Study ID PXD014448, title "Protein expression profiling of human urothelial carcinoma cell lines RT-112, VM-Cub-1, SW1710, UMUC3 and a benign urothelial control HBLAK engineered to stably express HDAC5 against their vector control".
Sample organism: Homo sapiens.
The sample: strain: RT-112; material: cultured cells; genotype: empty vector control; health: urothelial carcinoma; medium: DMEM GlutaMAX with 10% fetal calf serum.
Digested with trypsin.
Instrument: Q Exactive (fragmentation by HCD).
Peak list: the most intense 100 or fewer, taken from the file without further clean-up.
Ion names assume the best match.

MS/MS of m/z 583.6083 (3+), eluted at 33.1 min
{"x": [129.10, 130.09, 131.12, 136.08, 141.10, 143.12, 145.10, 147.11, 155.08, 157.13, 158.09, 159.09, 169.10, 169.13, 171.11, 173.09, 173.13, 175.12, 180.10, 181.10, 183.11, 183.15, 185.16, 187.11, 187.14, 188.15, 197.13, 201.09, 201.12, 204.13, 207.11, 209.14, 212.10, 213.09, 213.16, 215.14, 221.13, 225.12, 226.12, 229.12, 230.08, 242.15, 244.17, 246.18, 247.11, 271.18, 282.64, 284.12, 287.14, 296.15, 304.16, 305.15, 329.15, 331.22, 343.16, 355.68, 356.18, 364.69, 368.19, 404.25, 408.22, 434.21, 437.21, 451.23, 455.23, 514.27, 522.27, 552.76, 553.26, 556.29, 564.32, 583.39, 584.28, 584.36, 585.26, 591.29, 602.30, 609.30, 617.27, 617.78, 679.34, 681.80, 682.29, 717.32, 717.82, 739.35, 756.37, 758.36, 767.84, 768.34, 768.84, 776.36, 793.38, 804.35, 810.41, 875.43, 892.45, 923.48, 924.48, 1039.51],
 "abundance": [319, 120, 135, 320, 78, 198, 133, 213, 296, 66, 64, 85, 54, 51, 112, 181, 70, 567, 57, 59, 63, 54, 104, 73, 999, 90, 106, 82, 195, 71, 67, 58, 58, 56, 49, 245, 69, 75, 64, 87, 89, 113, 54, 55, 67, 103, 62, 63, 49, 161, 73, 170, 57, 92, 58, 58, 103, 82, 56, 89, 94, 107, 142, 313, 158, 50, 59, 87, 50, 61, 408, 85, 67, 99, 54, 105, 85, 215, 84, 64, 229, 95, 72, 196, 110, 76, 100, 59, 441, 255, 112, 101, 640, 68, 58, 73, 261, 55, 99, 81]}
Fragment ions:
175.12 → y1 +R
331.22 → y2 +R
552.76 → y8^2+
617.27 → y9^2+ +E
681.80 → y10^2+ +E
717.32 → y11^2+ +A
767.84 → y12^2+ +T
215.14 → b2 +TL
158.09 → y1-NH3
758.36 → y5-NH3
197.13 → b2-H2O
187.14 → a2
159.09 → imm. W
188.15 → a2 13C
553.26 → y8^2+ 13C
617.78 → y9^2+ 13C
717.82 → y11^2+ 13C
768.34 → y12^2+ 13C
768.84 → y12^2+ 13C2
Peptide call: TLTAEEAEEEWERR (firm)
Modifications: none
Calculated mass: 1747.8013 Da
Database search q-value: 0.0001
Source protein: General transcription factor IIF subunit 1 (GTF2F1, P35269)
Location: 154-167
Measured neutral mass: 1747.803 Da
Residues whose order the peaks leave open: T1-L2, A7-E12